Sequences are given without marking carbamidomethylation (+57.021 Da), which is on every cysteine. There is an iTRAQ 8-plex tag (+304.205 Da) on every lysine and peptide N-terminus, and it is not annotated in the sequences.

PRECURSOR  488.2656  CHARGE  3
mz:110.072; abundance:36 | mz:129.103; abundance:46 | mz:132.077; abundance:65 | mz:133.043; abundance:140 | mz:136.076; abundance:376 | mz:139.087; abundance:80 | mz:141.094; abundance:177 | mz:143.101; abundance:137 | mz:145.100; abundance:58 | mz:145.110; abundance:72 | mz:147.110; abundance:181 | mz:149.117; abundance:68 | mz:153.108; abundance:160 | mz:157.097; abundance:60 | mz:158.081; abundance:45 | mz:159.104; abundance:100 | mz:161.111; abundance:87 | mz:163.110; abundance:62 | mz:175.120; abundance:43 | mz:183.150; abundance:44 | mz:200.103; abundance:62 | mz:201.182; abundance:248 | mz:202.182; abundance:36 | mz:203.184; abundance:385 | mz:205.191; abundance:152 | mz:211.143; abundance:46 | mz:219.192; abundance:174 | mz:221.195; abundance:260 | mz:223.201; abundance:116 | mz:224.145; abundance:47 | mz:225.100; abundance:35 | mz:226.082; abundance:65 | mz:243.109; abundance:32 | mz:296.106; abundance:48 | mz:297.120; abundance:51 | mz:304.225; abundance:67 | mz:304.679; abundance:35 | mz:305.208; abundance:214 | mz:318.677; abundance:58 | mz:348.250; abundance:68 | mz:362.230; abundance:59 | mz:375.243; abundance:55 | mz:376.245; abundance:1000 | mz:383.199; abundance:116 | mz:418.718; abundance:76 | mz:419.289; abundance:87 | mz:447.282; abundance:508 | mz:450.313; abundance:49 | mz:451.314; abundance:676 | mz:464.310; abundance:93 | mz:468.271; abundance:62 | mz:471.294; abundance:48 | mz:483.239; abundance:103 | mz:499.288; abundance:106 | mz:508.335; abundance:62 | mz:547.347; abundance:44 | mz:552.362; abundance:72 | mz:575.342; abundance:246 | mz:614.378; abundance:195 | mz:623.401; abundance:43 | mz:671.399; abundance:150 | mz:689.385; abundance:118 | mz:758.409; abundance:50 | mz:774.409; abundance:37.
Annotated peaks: 451.314 is y1 +K; 614.378 is y2 +Y; 774.409 is y3 +C; 376.245 is b1 +A; 447.282 is b2 +A; 575.342 is b3 +Q; 689.385 is b4 +N; 348.250 is a1; 419.289 is a2; 547.347 is a3; 200.103 is internal AQ; 243.109 is internal QN; 133.043 is Imm-C(cam); 136.076 is Imm-Y
Leading candidate: AAQNCYK
Assignment confidence: 99%
Modifications: only the fixed ones
Calculated monoisotopic mass: 1461.7860 Da
Precursor error: -7.5 ppm
Bond coverage: 6 of 6
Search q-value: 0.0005
Measured neutral mass: 1461.775 Da
Specificity: one end was not made by the enzyme

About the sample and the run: The biological material was derived from Sus scrofa domesticus. Recorded for this sample: run type: fraction series; strain: Duroc x Landrace x Large White crossbred; material: longissimus dorsi skeletal muscle; multiplexed diets: control (1.31% lysine), lysine deficiency (0.83% lysine), lysine rescue, pooled reference; fraction: 10. The proteins had been digested by trypsin. Instrument and fragmentation method: Orbitrap Fusion, HCD.